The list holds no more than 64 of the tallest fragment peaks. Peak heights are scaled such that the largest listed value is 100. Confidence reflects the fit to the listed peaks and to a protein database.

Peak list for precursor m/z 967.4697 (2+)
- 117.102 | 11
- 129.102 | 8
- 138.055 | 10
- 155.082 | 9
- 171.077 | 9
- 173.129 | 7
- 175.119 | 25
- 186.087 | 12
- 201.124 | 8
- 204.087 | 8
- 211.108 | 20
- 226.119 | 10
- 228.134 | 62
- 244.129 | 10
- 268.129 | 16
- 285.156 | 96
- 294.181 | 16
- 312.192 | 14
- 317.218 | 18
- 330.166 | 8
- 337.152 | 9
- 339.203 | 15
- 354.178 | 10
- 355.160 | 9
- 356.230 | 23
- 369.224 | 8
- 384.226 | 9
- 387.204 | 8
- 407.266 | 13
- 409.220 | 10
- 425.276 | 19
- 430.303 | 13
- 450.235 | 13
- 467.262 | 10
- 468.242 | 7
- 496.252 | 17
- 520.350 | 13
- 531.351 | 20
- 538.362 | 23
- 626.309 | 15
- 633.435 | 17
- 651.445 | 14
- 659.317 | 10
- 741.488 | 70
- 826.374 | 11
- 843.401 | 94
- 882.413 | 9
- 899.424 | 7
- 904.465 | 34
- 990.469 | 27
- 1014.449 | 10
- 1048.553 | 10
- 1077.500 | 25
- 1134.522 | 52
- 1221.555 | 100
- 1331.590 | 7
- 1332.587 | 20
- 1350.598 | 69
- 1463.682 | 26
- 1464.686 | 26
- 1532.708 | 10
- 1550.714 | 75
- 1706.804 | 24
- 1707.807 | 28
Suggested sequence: VQGVSLESGSFPSYSAYR [0.99]
Elemental formula: C86H128N22O29 | Calculated monoisotopic mass: 1932.9218 Da | Precursor mass error: +1.6 ppm | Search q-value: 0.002 | From protein: Collagen alpha-1(XII) chain (COL12A1, Q99715) | Species: Homo sapiens | Cleavage: one end was not made by the enzyme
Explained peaks:
- 117.102 | 11 [none]
- 129.102 | 8 [none]
- 138.055 | 10 [none]
- 155.082 | 9 [none]
- 171.077 | 9 [none]
- 173.129 | 7 [internal SL-CO]
- 175.119 | 25 [y1]
- 186.087 | 12 [internal QG]
- 201.124 | 8 [internal SL]
- 204.087 | 8 [none]
- 211.108 | 20 [b2-NH3]
- 226.119 | 10 [internal GVS-H2O]
- 228.134 | 62 [b2]
- 244.129 | 10 [internal GVS]
- 268.129 | 16 [b3-NH3]
- 285.156 | 96 [b3]
- 294.181 | 16 [none]
- 312.192 | 14 [none]
- 317.218 | 18 [none]
- 330.166 | 8 [internal SLE]
- 337.152 | 9 [none]
- 339.203 | 15 [none]
- 354.178 | 10 [none]
- 355.160 | 9 [none]
- 356.230 | 23 [a4]
- 369.224 | 8 [none]
- 384.226 | 9 [b4]
- 387.204 | 8 [none]
- 407.266 | 13 [none]
- 409.220 | 10 [y3]
- 425.276 | 19 [none]
- 430.303 | 13 [none]
- 450.235 | 13 [none]
- 467.262 | 10 [none]
- 468.242 | 7 [none]
- 496.252 | 17 [y4]
- 520.350 | 13 [none]
- 531.351 | 20 [none]
- 538.362 | 23 [none]
- 626.309 | 15 [none]
- 633.435 | 17 [none]
- 651.445 | 14 [none]
- 659.317 | 10 [y5]
- 741.488 | 70 [none]
- 826.374 | 11 [y7-NH3]
- 843.401 | 94 [y7]
- 882.413 | 9 [none]
- 899.424 | 7 [none]
- 904.465 | 34 [none]
- 990.469 | 27 [y8]
- 1014.449 | 10 [none]
- 1048.553 | 10 [none]
- 1077.500 | 25 [y9]
- 1134.522 | 52 [y10]
- 1221.555 | 100 [y11]
- 1331.590 | 7 [none]
- 1332.587 | 20 [y12-H2O]
- 1350.598 | 69 [y12]
- 1463.682 | 26 [y13]
- 1464.686 | 26 [y13 M+1]
- 1532.708 | 10 [y14-H2O]
- 1550.714 | 75 [y14]
- 1706.804 | 24 [y16]
- 1707.807 | 28 [y16 M+1]

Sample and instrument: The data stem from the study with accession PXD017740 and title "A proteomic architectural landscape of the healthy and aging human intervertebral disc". Organism of origin: Homo sapiens. Recorded for this sample: material: intervertebral disc; extract: 4M guanidine hydrochloride extract, tryptic peptides; fraction: high pH reversed-phase fraction 2. Digested with trypsin. How were the spectra acquired? On Orbitrap Fusion Lumos, using HCD.